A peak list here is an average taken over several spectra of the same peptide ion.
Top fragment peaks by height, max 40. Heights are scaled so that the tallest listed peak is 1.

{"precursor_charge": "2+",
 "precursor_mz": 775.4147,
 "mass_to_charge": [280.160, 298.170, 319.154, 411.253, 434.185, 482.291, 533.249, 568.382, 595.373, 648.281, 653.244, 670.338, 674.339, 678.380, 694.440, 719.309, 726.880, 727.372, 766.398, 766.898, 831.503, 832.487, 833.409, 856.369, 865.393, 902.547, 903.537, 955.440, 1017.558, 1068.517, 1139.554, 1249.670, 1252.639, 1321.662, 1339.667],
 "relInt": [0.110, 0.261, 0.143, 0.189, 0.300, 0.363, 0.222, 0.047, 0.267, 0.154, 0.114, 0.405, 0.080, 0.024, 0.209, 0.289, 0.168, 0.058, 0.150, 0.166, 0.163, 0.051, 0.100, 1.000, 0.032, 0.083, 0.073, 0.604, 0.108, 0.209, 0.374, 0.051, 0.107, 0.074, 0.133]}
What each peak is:
280.160,b3-H2O
298.170,b3
319.154,y3
411.253,b4
434.185,y4
482.291,b5
533.249,y5
595.373,b6
648.281,y6
670.338,y13++
694.440,b7
719.309,y7
726.880,y14++
727.372,y14++ 13C
766.398,prec-H2O++
766.898,prec-NH3++
831.503,b8
856.369,y8
955.440,y9
1017.558,b10
1068.517,y10
1139.554,y11
1252.639,y12
1321.662,y13-H2O
1339.667,y13
Likeliest peptide: PLSLALVHADVDDGK
Certainty: near certain, 99%
Modified residues: none | Cleavages seen: 12 of 14 | Order not shown by the fragments: D13-K15

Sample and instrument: The sample was prepared from Zea mays. These are CID spectra.